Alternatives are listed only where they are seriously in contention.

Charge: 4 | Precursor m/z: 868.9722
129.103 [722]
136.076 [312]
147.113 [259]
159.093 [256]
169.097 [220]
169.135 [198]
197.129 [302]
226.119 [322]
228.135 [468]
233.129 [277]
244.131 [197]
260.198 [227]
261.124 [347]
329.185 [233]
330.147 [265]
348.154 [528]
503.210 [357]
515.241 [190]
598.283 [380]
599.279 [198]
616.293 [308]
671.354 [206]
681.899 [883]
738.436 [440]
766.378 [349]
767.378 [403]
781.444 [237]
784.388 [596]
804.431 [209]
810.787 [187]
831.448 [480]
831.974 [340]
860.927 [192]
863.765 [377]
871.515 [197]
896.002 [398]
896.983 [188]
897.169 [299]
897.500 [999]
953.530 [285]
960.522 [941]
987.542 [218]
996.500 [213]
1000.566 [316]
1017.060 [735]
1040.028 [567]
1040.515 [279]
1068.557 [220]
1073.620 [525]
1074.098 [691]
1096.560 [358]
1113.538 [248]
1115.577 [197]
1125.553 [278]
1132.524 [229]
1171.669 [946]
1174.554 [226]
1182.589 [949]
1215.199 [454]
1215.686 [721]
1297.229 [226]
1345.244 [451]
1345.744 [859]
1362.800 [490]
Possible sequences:
#1 INTADTPAPYSPVLLEEWLPNHQDVVKAVKK 90%
Modified residues: none | Explained intensity: 57% | Bond coverage: 14 of 30 | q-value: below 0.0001 | From protein: Pyruvate dehydrogenase (Acetyl-transferring) (Celly_1956, F0RD77) | Location: 291-321 | Protein's organism: Cellulophaga lytica | Measured neutral mass: 3471.860 Da | Residues the ladder does not order: I1-N2, A4-D5, P7-A8, P9-Y10, P12-V13, E17-W18, P20-K30
Labelled peaks:
ion	m/z
y1-H2O	129.103
imm. Y	136.076
y1	147.113
imm. W	159.093
internal-PA	169.097
internal-PV-CO	169.135
internal-PV	197.129
b2	228.135
internal-PY-CO	233.129
internal-PY	261.124
b3	329.185
internal-PYS-H2O	330.147
internal-PYS	348.154
b5	515.241
b6-H2O	598.283
b6-NH3	599.279
b6	616.293
y12^2	681.899
y13^2	738.436
b8-H2O	766.378
y20^3	781.444
b8	784.388
y15^2	896.002
y23^3	897.169
y16^2	960.522
y17^2	1017.060
y18^2	1073.620
b11-H2O	1113.538
y20^2	1171.669
y21^2	1215.199
y23^2	1345.244
y12-NH3	1345.744
y12	1362.800

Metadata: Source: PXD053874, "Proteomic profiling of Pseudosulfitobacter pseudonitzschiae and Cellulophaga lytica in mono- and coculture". Species listed for the study: Cellulophaga lytica and Pseudosulfitobacter pseudonitzschiae. Digested with trypsin. Data were collected with HCD fragmentation on Orbitrap Exploris 480.